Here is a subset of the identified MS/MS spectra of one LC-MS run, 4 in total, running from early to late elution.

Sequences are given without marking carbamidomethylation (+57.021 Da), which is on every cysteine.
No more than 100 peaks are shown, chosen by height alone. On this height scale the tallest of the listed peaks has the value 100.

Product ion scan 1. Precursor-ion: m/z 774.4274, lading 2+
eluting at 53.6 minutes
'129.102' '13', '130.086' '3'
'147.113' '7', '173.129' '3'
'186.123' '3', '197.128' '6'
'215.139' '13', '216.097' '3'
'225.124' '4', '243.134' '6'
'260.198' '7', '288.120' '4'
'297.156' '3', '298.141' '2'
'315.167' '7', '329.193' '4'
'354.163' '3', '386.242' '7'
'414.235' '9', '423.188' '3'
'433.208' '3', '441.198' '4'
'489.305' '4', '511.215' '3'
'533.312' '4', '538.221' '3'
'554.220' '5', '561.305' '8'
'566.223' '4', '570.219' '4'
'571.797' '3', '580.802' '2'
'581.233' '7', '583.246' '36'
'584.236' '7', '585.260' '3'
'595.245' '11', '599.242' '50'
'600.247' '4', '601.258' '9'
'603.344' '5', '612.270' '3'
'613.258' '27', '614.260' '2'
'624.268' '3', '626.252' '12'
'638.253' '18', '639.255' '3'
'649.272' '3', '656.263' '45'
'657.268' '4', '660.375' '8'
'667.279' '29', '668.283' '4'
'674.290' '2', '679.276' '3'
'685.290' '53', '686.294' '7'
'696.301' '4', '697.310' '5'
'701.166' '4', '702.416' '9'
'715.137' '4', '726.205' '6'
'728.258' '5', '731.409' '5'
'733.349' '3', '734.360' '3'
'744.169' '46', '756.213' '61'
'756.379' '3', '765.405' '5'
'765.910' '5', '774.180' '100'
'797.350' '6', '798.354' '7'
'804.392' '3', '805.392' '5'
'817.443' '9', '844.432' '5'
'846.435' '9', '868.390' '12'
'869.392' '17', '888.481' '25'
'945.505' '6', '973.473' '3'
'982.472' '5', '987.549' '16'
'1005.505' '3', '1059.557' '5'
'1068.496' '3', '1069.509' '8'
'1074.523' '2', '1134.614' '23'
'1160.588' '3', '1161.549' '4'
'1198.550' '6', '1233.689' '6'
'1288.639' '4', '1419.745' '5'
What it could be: {"KGEVFVADVNTQLK": "99%"}
Theoretical neutral mass: 1546.8355 Da
Error: +3.1 ppm
Species: Pisum sativum
Peak annotations:
- 129.102: y1-18
- 130.086: y1-17
- 147.113: y1
- 186.123: b2
- 260.198: y2
- 297.156: b3-18
- 298.141: b3-17
- 315.167: b3
- 386.242: a4
- 414.235: b4
- 433.208: internal GEVF
- 489.305: y4
- 533.312: a5
- 561.305: b5
- 571.797: b11-18^2+
- 580.802: b11^2+
- 603.344: y5
- 660.375: b6
- 702.416: y6
- 731.409: b7
- 817.443: y7
- 846.435: b8
- 888.481: y8
- 945.505: b9
- 987.549: y9
- 1059.557: b10
- 1134.614: y10
- 1160.588: b11
- 1233.689: y11
- 1288.639: b12
- 1419.745: y13

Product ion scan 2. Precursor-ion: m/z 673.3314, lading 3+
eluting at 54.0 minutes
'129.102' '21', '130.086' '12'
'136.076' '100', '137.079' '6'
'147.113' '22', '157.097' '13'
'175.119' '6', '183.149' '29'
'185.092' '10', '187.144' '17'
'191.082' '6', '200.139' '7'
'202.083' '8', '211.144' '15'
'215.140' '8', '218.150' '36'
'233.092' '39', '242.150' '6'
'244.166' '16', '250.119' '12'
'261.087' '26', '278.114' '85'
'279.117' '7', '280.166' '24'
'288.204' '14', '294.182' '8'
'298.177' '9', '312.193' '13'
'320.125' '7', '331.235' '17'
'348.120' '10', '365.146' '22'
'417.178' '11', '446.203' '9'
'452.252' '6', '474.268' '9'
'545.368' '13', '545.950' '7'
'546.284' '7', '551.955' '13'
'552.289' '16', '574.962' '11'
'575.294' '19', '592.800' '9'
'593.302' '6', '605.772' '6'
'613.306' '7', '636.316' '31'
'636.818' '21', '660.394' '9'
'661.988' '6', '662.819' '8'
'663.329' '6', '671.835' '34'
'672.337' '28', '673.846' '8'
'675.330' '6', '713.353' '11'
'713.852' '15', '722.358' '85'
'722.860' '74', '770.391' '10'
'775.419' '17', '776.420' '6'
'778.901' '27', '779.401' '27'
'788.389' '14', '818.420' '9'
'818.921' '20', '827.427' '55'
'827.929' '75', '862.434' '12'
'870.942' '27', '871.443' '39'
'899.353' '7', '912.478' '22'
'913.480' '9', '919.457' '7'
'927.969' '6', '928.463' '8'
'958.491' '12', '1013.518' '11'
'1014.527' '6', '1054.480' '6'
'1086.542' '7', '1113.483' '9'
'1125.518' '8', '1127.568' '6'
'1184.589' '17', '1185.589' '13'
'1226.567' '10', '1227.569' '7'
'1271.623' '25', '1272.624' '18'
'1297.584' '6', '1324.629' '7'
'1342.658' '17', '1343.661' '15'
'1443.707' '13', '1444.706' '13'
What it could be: {"YNSPLTASGNTHDDTLLAK": "99%"}
Theoretical neutral mass: 2016.9752 Da
Error: -1.4 ppm
Species: Pisum sativum
Peak annotations:
- 129.102: y1-18
- 130.086: y1-17
- 136.076: Imm-Y
- 137.079: Imm-Y iso1
- 147.113: y1
- 157.097: internal SP-28
- 183.149: internal PL-28
- 185.092: internal SP
- 187.144: internal LT-28
- 200.139: y2-18
- 202.083: internal NS
- 211.144: internal PL
- 215.140: internal LT
- 218.150: y2
- 250.119: a2
- 261.087: b2-17
- 278.114: b2
- 279.117: b2 iso1
- 280.166: internal SPL-18
- 294.182: internal PLT-18
- 298.177: internal SPL
- 312.193: internal PLT
- 331.235: y3
- 348.120: b3-17
- 365.146: b3
- 545.368: y5
- 551.955: y16^3+
- 552.289: y16^3+ iso1
- 592.800: y11^2+
- 593.302: y11^2+ iso1
- 636.316: y12^2+
- 636.818: y12^2+ iso1
- 660.394: y6
- 713.353: y14-18^2+
- 713.852: y14-17^2+
- 722.358: y14^2+
- 722.860: y14^2+ iso1
- 770.391: y15-17^2+
- 775.419: y7
- 776.420: y7 iso1
- 778.901: y15^2+
- 779.401: y15^2+ iso1
- 818.420: y16-18^2+
- 818.921: y16-17^2+
- 827.427: y16^2+
- 827.929: y16^2+ iso1
- 862.434: y17-17^2+
- 870.942: y17^2+
- 871.443: y17^2+ iso1
- 912.478: y8
- 913.480: y8 iso1
- 919.457: y18-17^2+
- 927.969: y18^2+
- 928.463: y18^2+ iso1
- 1013.518: y9
- 1014.527: y9 iso1
- 1127.568: y10
- 1184.589: y11
- 1185.589: y11 iso1
- 1271.623: y12
- 1272.624: y12 iso1
- 1342.658: y13
- 1343.661: y13 iso1
- 1443.707: y14
- 1444.706: y14 iso1

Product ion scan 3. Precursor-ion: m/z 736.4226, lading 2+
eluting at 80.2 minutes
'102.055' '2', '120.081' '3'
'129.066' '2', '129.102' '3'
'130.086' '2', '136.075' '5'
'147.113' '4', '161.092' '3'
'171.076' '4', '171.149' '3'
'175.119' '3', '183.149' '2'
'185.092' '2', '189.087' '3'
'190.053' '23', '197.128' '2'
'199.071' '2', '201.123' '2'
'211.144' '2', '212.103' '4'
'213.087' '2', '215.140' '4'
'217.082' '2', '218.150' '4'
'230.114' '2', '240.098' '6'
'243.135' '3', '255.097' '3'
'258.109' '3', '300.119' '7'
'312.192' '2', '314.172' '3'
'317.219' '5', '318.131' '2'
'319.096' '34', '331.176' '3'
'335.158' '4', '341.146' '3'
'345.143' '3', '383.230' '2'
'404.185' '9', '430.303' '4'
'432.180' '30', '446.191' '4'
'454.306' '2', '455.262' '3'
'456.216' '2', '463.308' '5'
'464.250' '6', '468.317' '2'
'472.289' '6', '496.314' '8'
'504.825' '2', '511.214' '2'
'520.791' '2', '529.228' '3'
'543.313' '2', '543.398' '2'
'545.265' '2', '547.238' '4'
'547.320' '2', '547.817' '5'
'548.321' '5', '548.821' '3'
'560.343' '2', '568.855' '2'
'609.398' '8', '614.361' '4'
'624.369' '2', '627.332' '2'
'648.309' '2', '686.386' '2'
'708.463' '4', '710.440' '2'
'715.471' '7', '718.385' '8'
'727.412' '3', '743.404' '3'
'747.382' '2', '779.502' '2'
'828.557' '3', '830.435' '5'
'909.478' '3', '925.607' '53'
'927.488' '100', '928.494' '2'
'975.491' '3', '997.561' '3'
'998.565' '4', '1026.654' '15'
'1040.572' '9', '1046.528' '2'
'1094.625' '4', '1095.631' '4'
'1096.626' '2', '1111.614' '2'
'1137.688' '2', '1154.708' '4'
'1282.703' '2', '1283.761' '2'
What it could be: {"TSEQTPLTALIVAK": "99%"}
Theoretical neutral mass: 1470.8294 Da
Error: +0.9 ppm
Species: Pisum sativum
Peak annotations:
- 102.055: Imm-E
- 129.102: y1-18
- 130.086: y1-17
- 147.113: y1
- 161.092: a2
- 171.076: b2-18
- 189.087: b2
- 201.123: y2-17
- 218.150: y2
- 300.119: b3-18
- 312.192: internal TPL
- 317.219: y3
- 318.131: b3
- 345.143: internal SEQ
- 383.230: internal PLTA
- 430.303: y4
- 446.191: b4
- 454.306: y9-18^2+
- 463.308: y9^2+
- 496.314: internal PLTAL
- 504.825: y10-18^2+
- 529.228: b5-18
- 547.238: b5
- 568.855: y11-18^2+
- 609.398: internal PLTALI
- 715.471: y7
- 727.412: precursor-18^2+
- 828.557: y8
- 925.607: y9
- 1026.654: y10
- 1137.688: y11-17
- 1154.708: y11
- 1283.761: y12

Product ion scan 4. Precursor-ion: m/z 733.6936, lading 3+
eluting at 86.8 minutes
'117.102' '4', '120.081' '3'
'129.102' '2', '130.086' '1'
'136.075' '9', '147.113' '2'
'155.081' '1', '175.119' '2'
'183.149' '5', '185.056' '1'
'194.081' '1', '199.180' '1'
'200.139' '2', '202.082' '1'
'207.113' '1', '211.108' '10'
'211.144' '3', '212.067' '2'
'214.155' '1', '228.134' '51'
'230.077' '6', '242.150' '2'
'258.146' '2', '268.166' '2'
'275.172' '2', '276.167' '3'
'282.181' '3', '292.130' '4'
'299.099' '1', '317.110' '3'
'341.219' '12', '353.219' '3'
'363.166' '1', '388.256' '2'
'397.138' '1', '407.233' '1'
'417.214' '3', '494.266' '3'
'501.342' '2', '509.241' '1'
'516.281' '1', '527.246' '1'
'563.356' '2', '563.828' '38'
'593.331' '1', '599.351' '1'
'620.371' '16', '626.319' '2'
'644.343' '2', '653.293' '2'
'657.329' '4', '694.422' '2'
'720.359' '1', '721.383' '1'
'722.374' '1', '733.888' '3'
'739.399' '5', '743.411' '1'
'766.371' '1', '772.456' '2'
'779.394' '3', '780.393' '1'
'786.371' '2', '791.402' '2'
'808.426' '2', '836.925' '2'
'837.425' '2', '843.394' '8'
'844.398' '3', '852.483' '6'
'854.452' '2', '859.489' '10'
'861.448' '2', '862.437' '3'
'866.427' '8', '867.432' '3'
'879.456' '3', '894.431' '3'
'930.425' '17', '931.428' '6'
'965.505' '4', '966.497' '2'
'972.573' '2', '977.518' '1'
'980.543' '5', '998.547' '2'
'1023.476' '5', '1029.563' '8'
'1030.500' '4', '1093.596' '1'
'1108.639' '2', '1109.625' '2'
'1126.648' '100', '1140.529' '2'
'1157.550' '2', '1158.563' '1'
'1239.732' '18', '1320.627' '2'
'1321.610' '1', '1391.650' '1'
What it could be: {"DNSPLPIAAYQVSGEYSM(ox)IK": "99%"}
Theoretical neutral mass: 2198.0565 Da
Error: +1.1 ppm
Peak annotations:
- 129.102: y1-18
- 130.086: y1-17
- 136.075: Imm-Y
- 147.113: y1
- 202.082: a2
- 212.067: b2-18
- 230.077: b2
- 299.099: b3-18
- 317.110: b3
- 397.138: b4-17
- 407.233: y3
- 494.266: y4
- 509.241: b5-18
- 527.246: b5
- 593.331: y5-64
- 657.329: y5
- 720.359: b7-17
- 722.374: y6-64
- 779.394: y14-18^2+
- 786.371: y6
- 791.402: b8-17
- 808.426: b8
- 836.925: y15^2+
- 837.425: y15^2+ iso1
- 843.394: y7
- 844.398: y7 iso1
- 861.448: b9-18
- 862.437: b9-17
- 866.427: y8-64
- 867.432: y8-64 iso1
- 879.456: b9
- 930.425: y8
- 931.428: y8 iso1
- 1140.529: y10-17
- 1157.550: y10
- 1158.563: y10 iso1
- 1320.627: y11
- 1391.650: y12

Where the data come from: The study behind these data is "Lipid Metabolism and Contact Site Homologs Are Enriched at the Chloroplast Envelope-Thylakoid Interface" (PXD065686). The sample under study is from Lathyrus oleraceus. Pea chloroplasts were lysed, and membranes were separated on discontinuous then continuous sucrose gradients. Fractions were TCA-precipitated, gel-loaded and digested in-gel with trypsin. Peptides were run by nano-LC-MS/MS on a CSH C18 column with an Orbitrap Eclipse and searched with Mascot. The sample: material: chloroplast membrane fraction; extract: sucrose gradient membrane fraction, in-gel tryptic digest. The proteins underwent trypsin digestion. Instrument | Orbitrap Eclipse.